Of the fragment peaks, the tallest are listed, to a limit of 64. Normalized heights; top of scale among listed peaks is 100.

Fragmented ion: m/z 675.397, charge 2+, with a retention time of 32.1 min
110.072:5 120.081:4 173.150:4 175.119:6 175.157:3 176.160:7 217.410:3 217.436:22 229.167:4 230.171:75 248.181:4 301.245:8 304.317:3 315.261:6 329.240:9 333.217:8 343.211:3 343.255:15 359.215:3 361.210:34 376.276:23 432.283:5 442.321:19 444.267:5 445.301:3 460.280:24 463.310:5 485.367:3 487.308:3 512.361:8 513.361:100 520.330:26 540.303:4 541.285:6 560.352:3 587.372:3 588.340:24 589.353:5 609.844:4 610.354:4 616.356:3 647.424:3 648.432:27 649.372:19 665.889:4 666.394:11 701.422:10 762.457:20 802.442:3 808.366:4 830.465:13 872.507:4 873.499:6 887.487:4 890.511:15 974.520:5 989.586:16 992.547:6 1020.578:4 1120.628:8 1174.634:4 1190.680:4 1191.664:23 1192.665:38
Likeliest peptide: (tmt)-MVQLEGSK(tmt) [high, 99%]
Modified residues: a TMT 6/10/11-plex tag on the N-terminus and a TMT 6/10/11-plex tag on K8
Formula: C53[13C]8H106N12[15N]2O17S
Monoisotopic mass: 1348.7790 Da
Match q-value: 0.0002
Measured neutral mass: 1348.779 Da
Residues the ladder does not order: none
Peak identities: y(1) +K(tmt) = 376.276, y(2) +S = 463.310, y(3) +G = 520.330, y(4) +E = 649.372, y(5) +L = 762.457, y(6) +Q = 890.511, y(7) +V = 989.586, b(1) +(tmt)-M = 361.210, b(2) +V = 460.280, b(3) +Q = 588.340, b(4) +L = 701.422, b(5) +E = 830.465, b(6) +G = 887.487, b(7) +S = 974.520, y(2)-H2O = 445.301, y(6)-H2O = 872.507, a(1) = 333.217, a(2) = 432.283, prec-H2O(2+) = 666.394, cleaved tag = 230.171

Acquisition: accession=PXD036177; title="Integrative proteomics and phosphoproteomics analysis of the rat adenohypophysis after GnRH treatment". Sample organism: Rattus norvegicus. The sample: material: adenohypophysis; multiplexed conditions: negative control and GnRH (gonadorelin) treated. Proteolytic enzyme: trypsin. Setup: Q Exactive HF, HCD.